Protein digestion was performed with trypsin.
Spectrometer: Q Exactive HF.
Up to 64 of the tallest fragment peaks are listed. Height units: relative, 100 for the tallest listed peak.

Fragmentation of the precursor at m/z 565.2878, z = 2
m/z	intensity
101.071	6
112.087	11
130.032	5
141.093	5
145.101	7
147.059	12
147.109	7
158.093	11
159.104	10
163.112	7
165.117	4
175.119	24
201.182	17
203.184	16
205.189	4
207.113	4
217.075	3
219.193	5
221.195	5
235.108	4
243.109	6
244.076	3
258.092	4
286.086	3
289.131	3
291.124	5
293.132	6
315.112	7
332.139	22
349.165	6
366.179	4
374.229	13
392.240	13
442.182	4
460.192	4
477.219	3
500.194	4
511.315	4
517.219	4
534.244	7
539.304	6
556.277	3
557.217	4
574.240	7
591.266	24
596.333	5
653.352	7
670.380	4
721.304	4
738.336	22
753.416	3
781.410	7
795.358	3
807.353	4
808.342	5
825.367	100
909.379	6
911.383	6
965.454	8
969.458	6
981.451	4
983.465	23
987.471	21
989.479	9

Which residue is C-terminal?
The residue is arginine (R).

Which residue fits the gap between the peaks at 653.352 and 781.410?
A residue mass of 128.059, that of glutamine (Q), matches the observed gap of 128.058.

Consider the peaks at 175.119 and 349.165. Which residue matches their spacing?
The peaks are 174.046 apart, matching cysteine (C) with propionamide with residue mass 174.046.

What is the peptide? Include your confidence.
(+304.21)-SFGGQC(+71.04)R, 90%

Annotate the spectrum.
Imm-Q at 101.071 | Imm-R-NH3 at 112.087 | y1-NH3+ at 158.093 | y1+ at 175.119 | internal-GGQ at 243.109 | y2-NH3+ at 332.139 | y2+ at 349.165 | b1+ at 392.240 | y3-NH3+ at 460.192 | y3+ at 477.219 | a2+ at 511.315 | y4-NH3+ at 517.219 | y4+ at 534.244 | b2+ at 539.304 | prec-H2O++ at 556.277 | y5-NH3+ at 574.240 | y5+ at 591.266 | b3+ at 596.333 | b4+ at 653.352 | y6-NH3+ at 721.304 | y6+ at 738.336 | a5+ at 753.416 | b5+ at 781.410

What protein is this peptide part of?
Complement component C7 (C7, A0A452EW20), residues 160 to 166.

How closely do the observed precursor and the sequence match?
The error is -3.7 ppm relative to the theoretical m/z of 565.2899.

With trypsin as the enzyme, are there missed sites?
Missed cleavages: none.

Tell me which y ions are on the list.
y1, y2, y3, y4, y5 and y6.